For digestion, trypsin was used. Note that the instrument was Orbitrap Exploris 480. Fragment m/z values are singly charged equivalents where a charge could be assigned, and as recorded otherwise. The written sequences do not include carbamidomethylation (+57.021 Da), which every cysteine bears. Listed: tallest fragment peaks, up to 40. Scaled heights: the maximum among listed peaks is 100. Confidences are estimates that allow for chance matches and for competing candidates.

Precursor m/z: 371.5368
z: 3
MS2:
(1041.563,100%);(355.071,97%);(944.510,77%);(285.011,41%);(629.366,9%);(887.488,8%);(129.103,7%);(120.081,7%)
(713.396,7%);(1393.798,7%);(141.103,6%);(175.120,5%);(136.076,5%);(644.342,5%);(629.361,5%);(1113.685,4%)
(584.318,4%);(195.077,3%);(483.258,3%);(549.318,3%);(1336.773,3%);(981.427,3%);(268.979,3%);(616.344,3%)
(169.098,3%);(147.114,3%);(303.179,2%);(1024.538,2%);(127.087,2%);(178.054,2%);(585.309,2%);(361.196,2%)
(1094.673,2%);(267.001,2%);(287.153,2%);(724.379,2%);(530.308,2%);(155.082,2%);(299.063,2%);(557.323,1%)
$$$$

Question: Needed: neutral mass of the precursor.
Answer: Neutral mass = 3 × (m/z − 1.00728) = 1111.589 Da.

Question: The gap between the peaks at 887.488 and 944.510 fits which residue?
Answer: Between the peaks lies a gap of 57.022, matching glycine (G), for which the residue mass is 57.021.

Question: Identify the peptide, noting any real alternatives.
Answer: APGFRPPSQR
Reliability: near certain

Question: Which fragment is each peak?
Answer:
ion	m/z
Imm-F	120.081
PG-CO internal	127.087
a2	141.103
PG internal	155.082
b2	169.098
y1	175.120
y2	303.179
y5	584.318
y7	887.488
y8	944.510
y9-NH3	1024.538
y9	1041.563

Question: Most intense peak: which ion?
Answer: The peak at m/z 1041.563 comes from y9, that is, the last 9 residues (PGFRPPSQR), charge 1+.

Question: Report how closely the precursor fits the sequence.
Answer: The computed m/z is 371.5368; the error is therefore -0.1 ppm.

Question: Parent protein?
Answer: Ankyrin repeat and KH domain-containing protein 1 (ANKHD1, Q8IWZ3), residues 2268 to 2277.